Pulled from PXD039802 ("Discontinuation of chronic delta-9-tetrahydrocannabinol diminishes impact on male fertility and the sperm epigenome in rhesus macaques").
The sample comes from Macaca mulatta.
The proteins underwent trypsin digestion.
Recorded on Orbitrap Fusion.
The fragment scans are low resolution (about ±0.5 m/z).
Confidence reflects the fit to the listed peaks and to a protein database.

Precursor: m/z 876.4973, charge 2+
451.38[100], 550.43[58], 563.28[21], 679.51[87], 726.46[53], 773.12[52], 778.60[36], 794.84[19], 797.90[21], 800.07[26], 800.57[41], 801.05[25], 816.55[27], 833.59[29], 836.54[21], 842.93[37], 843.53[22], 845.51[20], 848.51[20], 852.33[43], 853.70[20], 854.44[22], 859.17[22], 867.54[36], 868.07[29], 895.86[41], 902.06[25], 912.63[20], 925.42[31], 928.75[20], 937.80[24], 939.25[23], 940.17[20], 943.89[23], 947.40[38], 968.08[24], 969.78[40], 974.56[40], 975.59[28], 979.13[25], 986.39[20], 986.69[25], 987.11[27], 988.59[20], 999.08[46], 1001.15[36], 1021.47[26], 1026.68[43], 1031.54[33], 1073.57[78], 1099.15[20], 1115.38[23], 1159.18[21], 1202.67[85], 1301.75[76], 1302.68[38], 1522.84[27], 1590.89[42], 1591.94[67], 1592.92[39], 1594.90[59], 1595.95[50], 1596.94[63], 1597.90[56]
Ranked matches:
#1 [+304.2071]-GNSYFTVEVK[+304.2071] 98%
PTMs: a TMTpro tag on the N-terminus and a TMTpro tag on K10
Molecular formula: C68[13C]14H128N14[15N]4O23
Precursor error: +2.8 ppm
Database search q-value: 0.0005
Precursor neutral mass: 1750.980 Da
Fragment matches: [(451.38, "y1+"), (550.43, "y2+"), (563.28, "b3+"), (679.51, "y3+"), (726.46, "b4+"), (778.60, "y4+"), (845.51, "a5+"), (867.54, "p-H2O++"), (974.56, "b6+"), (975.59, "b6+ 13C"), (1026.68, "y6+"), (1073.57, "b7+"), (1202.67, "b8+"), (1301.75, "b9+"), (1302.68, "b9+ 13C")]